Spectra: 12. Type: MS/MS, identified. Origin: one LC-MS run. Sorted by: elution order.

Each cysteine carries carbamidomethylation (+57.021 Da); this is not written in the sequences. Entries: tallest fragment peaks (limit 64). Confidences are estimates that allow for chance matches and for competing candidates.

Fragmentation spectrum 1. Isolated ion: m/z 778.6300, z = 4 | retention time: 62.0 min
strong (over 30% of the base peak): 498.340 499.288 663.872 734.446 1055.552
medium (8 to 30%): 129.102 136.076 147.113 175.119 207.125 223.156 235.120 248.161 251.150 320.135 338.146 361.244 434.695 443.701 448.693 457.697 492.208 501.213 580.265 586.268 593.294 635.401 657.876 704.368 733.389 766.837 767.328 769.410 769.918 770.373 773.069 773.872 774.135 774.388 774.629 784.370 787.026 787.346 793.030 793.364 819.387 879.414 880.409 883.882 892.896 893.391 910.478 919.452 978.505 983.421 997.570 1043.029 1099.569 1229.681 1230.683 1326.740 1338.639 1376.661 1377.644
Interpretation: EAHHSNTHSPEVSHPHPPSPVDPYLLTK as its M+1 isotope
Est. probability: 0.90
Modified residues: none; Neutral mass: 3110.491 Da (M+1 peak)
Peaks accounted for:
129.10 y1-H2O
136.08 immonium Y
147.11 y1
207.13 HP-CO internal
235.12 HP internal
248.16 y2
320.14 b3-H2O
338.15 b3
361.24 y3
448.69 b8-H2O^2+
457.70 b8^2+
492.21 b9-H2O^2+
501.21 b9^2+
593.29 PPSPVD internal
663.87 y12^2+
734.45 y6
766.84 b14-H2O^2+
767.33 b14-NH3^2+
793.03 b22^3+
793.36 b22^3+ isotope
892.90 b16^2+
893.39 b16^2+ isotope
1055.55 y19^2+
1229.68 y11
1230.68 y11 isotope
1326.74 y12
Likely co-fragmented peptide: HLEHSTIIYEDPQHHPLLR/3 at m/z 779.07, with y1 175.12, b2 251.15, y4 498.34, y5 635.40, y8 997.57, b11 1338.64

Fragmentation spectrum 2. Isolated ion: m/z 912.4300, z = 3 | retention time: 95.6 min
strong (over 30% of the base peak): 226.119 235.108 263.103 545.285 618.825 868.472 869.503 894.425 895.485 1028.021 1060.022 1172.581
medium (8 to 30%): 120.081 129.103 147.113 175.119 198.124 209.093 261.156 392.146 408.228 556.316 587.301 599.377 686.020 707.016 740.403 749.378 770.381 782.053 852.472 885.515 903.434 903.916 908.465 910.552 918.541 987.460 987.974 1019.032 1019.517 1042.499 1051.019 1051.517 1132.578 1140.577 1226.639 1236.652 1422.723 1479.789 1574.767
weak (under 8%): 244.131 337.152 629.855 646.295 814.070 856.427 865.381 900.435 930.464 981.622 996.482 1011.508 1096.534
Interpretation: DFEPQPGNM(+15.99)SHPRPWLGLDHFNK
Est. probability: 0.90
Modified residues: oxidation on M9; Neutral mass: 2734.268 Da
Peaks accounted for:
120.08 immonium F
129.10 y1-H2O
147.11 y1
235.11 a2
244.13 y2-NH3
261.16 y2
263.10 b2
392.15 b3
408.23 y3
545.29 y4
740.40 y12^2+
782.05 y20^3+
1011.51 y17^2+
1028.02 y18-CH4SO^2+
1051.02 y18-H2O^2+
1051.52 y18-NH3^2+
1060.02 y18^2+
1140.58 y20-CH4SO^2+
1172.58 y20^2+
1226.64 y10
1479.79 y12

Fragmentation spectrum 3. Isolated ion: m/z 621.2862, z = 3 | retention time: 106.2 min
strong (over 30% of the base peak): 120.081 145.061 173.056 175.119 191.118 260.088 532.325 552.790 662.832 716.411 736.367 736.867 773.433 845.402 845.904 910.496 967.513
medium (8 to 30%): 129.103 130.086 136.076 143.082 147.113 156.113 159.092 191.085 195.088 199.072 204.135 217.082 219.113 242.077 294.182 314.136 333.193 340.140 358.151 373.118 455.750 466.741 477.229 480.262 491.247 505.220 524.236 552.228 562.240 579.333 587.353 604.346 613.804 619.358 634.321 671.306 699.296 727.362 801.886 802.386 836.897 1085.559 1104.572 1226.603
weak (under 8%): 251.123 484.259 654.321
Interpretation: (+43.01)-ESMFGYHGHGPSPFLR
Est. probability: 0.99
Modified residues: carbamylation on the N-terminus; Neutral mass: 1860.837 Da
Peaks accounted for:
120.08 immonium F
136.08 immonium Y
145.06 a1
173.06 b1
175.12 y1
195.09 HG internal
242.08 b2-H2O
260.09 b2
358.15 GYH internal
373.12 b3-H2O
455.75 y8^2+
484.26 y9^2+
491.25 y13^3+
505.22 FGYH internal
532.33 y4
552.79 y10^2+
619.36 y5
634.32 y11^2+
654.32 y12-NH3^2+
662.83 y12^2+
716.41 y6
727.36 y13-H2O^2+
736.37 y13^2+
736.87 y13^2+ isotope
773.43 y7
801.89 y14^2+
802.39 y14^2+ isotope
836.90 y15-NH3^2+
845.40 y15^2+
845.90 y15^2+ isotope
910.50 y8
967.51 y9
1104.57 y10

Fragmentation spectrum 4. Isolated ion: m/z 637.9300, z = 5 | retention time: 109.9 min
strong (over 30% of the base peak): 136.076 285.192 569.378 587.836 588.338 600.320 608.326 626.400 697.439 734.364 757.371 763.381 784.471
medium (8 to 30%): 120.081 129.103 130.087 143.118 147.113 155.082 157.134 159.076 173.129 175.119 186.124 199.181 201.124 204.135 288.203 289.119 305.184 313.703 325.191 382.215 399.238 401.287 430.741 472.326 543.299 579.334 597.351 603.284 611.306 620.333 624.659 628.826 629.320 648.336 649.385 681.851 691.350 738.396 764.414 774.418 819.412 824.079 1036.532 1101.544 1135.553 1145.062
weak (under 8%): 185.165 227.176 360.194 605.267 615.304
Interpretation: RLEIHGGPPQNYIASHTAEESLSAGPAILR as its M+1 isotope
Est. probability: 0.90
Modified residues: none; Neutral mass: 3184.614 Da (M+1 peak)
Peaks accounted for:
136.08 immonium Y
155.08 GP internal
159.08 AS internal
173.13 SL-CO internal
175.12 y1
199.18 IL-CO internal
201.12 SL internal
227.18 IL internal
285.19 y5^2+
288.20 y2
313.70 y6^2+
325.19 b5^2+
382.22 b7^2+
399.24 b3
401.29 y3
430.74 b8^2+
472.33 y4
543.30 b10^2+
569.38 y5
600.32 b11^2+
608.33 y18^3+
624.66 b17^3+
626.40 y6
648.34 b18^3+
649.39 b5
681.85 b12^2+
691.35 b19^3+
697.44 y7
734.36 b20^3+
738.40 b13^2+
763.38 b21^3+
784.47 y8
1036.53 b19^2+
1135.55 b21-H2O^2+

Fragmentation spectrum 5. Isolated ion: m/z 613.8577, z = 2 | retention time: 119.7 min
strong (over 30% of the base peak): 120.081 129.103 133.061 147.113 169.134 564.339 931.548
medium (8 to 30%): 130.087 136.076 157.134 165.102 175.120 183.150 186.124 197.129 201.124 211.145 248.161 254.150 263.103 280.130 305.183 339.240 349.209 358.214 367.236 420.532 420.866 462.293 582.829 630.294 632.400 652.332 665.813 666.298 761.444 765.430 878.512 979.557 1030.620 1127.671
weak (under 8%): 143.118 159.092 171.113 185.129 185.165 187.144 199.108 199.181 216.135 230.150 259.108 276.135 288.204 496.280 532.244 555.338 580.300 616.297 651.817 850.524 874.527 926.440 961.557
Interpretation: (+42.01)-GPVGLEGLLTTK
Est. probability: 0.90
Modified residues: acetylation on the N-terminus; Neutral mass: 1225.701 Da
Peaks accounted for:
129.10 y1-H2O
130.09 y1-NH3
147.11 y1
230.15 y2-H2O
248.16 y2
254.15 PVG internal
349.21 y3
367.24 PVGL internal
462.29 y4
496.28 PVGLE internal
555.34 y11-H2O^2+
564.34 y11^2+
632.40 y6
652.33 b7
761.44 y7
874.53 y8
931.55 y9
979.56 b10
1030.62 y10
1127.67 y11

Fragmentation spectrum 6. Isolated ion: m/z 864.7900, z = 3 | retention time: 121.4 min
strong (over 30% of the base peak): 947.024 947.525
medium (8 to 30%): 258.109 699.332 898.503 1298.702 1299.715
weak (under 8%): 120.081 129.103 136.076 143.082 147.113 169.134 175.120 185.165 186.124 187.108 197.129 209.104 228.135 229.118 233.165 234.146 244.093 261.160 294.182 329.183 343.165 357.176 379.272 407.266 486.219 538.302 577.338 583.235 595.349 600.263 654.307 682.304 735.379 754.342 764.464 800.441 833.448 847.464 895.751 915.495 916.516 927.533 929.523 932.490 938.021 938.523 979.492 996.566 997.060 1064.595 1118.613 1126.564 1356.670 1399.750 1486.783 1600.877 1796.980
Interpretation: AADVENVPPVISTPHHYLISIYR as its M+1 isotope
Est. probability: 0.90
Modified residues: none; Neutral mass: 2591.348 Da (M+1 peak)
Peaks accounted for:
136.08 immonium Y
143.08 b2
169.13 VP-CO internal
175.12 y1
197.13 VP internal
229.12 VE internal
244.09 EN internal
258.11 b3
294.18 VPP internal
329.18 a4
357.18 b4
407.27 PPVI internal
486.22 b5
538.30 y4
583.24 b6-NH3
595.35 PPVIST internal
600.26 b6
682.30 b7-NH3
699.33 b7
735.38 y12-NH3^2+
764.46 y6
800.44 y13^2+
898.50 y15^2+
927.53 y7
938.02 y16-H2O^2+
938.52 y16-H2O^2+ isotope
947.02 y16^2+
947.53 y16^2+ isotope
996.57 y17^2+
997.06 y17^2+ isotope
1064.60 y8
1298.70 y10
1299.72 y10 isotope
1399.75 y11
1486.78 y12

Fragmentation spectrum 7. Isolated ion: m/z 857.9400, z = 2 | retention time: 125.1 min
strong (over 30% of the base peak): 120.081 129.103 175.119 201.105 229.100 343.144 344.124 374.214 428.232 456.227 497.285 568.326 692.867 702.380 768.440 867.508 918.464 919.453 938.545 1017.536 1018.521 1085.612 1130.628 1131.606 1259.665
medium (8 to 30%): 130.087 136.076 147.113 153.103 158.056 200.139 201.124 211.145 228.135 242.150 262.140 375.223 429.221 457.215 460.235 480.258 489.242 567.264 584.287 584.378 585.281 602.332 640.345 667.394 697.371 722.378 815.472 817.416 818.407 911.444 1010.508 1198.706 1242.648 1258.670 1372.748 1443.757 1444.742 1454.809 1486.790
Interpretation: PMNIQLVTSQ(+0.98)IDAQR
Est. probability: 0.99
Modified residues: deamidation on Q10; Neutral mass: 1713.865 Da
Peaks accounted for:
175.12 y1
201.11 a2
229.10 b2
343.14 b3
374.21 y3
428.23 a4
456.23 b4
460.24 y8^2+
489.24 y4
567.26 b5-NH3
584.29 b5
602.33 y5
697.37 b6
818.41 y7
919.45 y8
1018.52 y9
1131.61 y10
1242.65 y11-NH3
1259.67 y11
1372.75 y12
1486.79 y13

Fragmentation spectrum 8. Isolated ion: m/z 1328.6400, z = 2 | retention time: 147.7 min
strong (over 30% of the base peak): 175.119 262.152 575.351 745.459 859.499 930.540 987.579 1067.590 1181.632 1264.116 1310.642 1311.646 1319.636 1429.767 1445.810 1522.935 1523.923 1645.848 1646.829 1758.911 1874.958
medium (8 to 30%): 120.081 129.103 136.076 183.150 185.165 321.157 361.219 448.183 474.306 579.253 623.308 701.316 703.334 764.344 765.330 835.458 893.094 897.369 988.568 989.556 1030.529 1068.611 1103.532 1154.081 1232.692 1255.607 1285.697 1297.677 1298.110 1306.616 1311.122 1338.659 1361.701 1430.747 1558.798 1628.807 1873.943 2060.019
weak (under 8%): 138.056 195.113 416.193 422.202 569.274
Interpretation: GAGYTFGQDISETFNHANGLTLVSR as its M+1 isotope
Est. probability: 0.90
Modified residues: none; Neutral mass: 2655.265 Da (M+1 peak)
Peaks accounted for:
120.08 immonium F
136.08 immonium Y
175.12 y1
262.15 y2
361.22 y3
448.18 FGQD internal
474.31 y4
575.35 y5
579.25 b6-H2O
745.46 y7
764.34 b8-H2O
765.33 b8-NH3
859.50 y8
897.37 b9
930.54 y9
1067.59 y10
1103.53 y20^2+
1154.08 y21^2+
1181.63 y11
1255.61 y23-NH3^2+
1264.12 y23^2+
1319.64 precursor-NH3^2+
1429.77 y13
1558.80 y14
1628.81 y15-NH3
1645.85 y15
1758.91 y16
1873.94 y17
1874.96 y17 isotope

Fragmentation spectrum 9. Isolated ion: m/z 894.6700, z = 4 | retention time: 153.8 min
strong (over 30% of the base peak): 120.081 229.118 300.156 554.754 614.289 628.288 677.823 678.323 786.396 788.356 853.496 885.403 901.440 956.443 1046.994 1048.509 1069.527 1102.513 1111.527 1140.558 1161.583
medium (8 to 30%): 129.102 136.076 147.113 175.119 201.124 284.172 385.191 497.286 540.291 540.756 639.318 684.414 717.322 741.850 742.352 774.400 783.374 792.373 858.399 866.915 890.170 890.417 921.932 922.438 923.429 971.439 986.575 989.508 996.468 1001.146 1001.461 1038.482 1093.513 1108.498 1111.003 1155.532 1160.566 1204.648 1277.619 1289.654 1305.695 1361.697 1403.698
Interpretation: IDAFQHMQHFVQTMQQQAQHAIATEDQQHK as its M+1 isotope
Est. probability: 0.85
Modified residues: none; Neutral mass: 3574.651 Da (M+1 peak)
Peaks accounted for:
120.08 immonium F
129.10 y1-H2O
147.11 y1
201.12 a2
229.12 b2
284.17 y2
300.16 b3
540.29 y4
554.75 b9^2+
628.29 b10^2+
639.32 y11^2+
677.82 b11^2+
678.32 b11^2+ isotope
741.85 b12^2+
742.35 b12^2+ isotope
783.37 b13-H2O^2+
792.37 b13^2+
858.40 y15-NH3^2+
866.92 y15^2+
885.40 y7
890.17 precursor-NH3^4+
890.42 precursor-NH3^4+ isotope
921.93 b15^2+
922.44 y16-NH3^2+
956.44 y8
971.44 b8
996.47 y17^2+
1038.48 y18-NH3^2+
1046.99 y18^2+
1069.53 y9
1102.51 y19-NH3^2+
1108.50 b9
1140.56 y10
1160.57 y20^2+
1277.62 y11

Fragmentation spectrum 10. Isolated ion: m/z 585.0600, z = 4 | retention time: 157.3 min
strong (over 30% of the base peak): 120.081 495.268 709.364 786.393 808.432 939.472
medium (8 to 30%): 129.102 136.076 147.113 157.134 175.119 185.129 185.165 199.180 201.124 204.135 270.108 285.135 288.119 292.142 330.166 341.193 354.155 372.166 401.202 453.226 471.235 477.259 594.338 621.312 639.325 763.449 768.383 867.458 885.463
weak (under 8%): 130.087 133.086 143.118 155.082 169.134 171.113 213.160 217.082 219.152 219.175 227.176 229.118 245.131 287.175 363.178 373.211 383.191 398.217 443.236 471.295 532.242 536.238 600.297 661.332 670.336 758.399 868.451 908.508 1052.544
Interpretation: FHSVPAFVLATDLMVDVPGHGK
Est. probability: 0.90
Modified residues: none; Neutral mass: 2336.211 Da
Peaks accounted for:
120.08 immonium F
129.10 y1-H2O
130.09 y1-NH3
147.11 y1
155.08 PG internal
157.13 LA-CO internal
185.13 LA internal
185.17 VL-CO internal
201.12 DL-CO internal
204.14 y2
213.16 VL internal
217.08 TD internal
229.12 DL internal
245.13 LM internal
270.11 ATD-H2O internal
285.14 b2
288.12 ATD internal
292.14 PGH internal
330.17 TDL internal
341.19 y3
354.16 b3-H2O
372.17 b3
398.22 y4
401.20 LATD internal
443.24 b8^2+
453.23 b4-H2O
471.24 b4
495.27 y5
594.34 y6
621.31 b6-H2O
639.33 b6
661.33 y13-H2O^2+
670.34 y13^2+
709.36 y7
758.40 a7
768.38 b7-H2O
786.39 b7
808.43 y8
867.46 b8-H2O
885.46 b8
939.47 y9

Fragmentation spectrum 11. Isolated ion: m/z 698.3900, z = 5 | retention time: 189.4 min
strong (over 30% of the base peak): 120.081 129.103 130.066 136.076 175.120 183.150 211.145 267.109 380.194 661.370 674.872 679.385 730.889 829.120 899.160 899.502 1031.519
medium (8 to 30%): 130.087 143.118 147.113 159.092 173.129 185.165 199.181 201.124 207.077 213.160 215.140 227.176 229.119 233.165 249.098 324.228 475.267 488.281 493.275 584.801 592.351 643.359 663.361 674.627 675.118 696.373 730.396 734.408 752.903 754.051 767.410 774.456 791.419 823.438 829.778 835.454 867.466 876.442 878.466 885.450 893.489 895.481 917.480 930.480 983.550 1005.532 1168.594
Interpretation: EHLLVSIPLLINHLQAESIVVHTYAAHALER as its M+1 isotope
Est. probability: 0.90
Modified residues: none; Neutral mass: 3486.914 Da (M+1 peak)
Peaks accounted for:
136.08 immonium Y
175.12 y1
249.10 b2-H2O
267.11 b2
324.23 IPL internal
380.19 b3
475.27 b4-H2O
488.28 y4
493.28 b4
584.80 y10^2+
592.35 b5
661.37 b6-H2O
674.87 y12-H2O^2+
679.39 b6
696.37 y6
767.41 y7
774.46 b7-H2O
791.42 y21^3+
829.12 y22^3+
899.16 y24^3+
899.50 y24^3+ isotope
930.48 y8
1031.52 y9
1168.59 y10

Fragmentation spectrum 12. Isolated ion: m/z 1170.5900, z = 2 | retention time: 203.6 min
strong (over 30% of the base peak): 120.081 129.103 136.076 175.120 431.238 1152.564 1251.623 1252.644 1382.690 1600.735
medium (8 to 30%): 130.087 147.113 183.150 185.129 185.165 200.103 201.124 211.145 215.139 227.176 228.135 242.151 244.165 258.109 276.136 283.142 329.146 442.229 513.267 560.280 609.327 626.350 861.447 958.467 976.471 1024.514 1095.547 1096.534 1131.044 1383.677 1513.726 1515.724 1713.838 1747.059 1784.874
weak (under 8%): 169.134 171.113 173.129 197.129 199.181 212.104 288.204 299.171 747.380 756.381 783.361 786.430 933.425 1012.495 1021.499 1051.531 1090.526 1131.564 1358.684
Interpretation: LAIQEALSMMVGAYSTLEGAQR as its M+1 isotope
Est. probability: 0.90
Modified residues: none; Neutral mass: 2339.165 Da (M+1 peak)
Peaks accounted for:
136.08 immonium Y
173.13 LS-CO internal
175.12 y1
185.13 b2
197.13 TL-H2O internal
200.10 AQ internal
201.12 LS internal
215.14 TL internal
228.14 VGA internal
242.15 IQ internal
258.11 QE internal
329.15 QEA internal
431.24 y4
442.23 AIQE internal
560.28 y5
609.33 b6-NH3
626.35 b6
861.45 y8
1012.50 y19-H2O^2+
1021.50 y19^2+
1024.51 y9
1095.55 y10
1152.56 y11
1251.62 y12
1382.69 y13
1513.73 y14
1600.74 y15
1713.84 y16
1784.87 y17

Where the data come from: The sample originates from Homo sapiens. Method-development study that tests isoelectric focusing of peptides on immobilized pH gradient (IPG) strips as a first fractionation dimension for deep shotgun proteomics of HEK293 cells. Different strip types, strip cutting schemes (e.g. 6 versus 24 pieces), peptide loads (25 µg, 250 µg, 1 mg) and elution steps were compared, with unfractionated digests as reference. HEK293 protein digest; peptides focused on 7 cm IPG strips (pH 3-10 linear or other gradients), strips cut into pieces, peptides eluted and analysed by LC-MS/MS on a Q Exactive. Sample details: run type: fraction series; strain: HEK293; material: cells; dose: 250 µg peptide; fraction: 05. Proteins were digested with trypsin. Precursor fragmentation: HCD.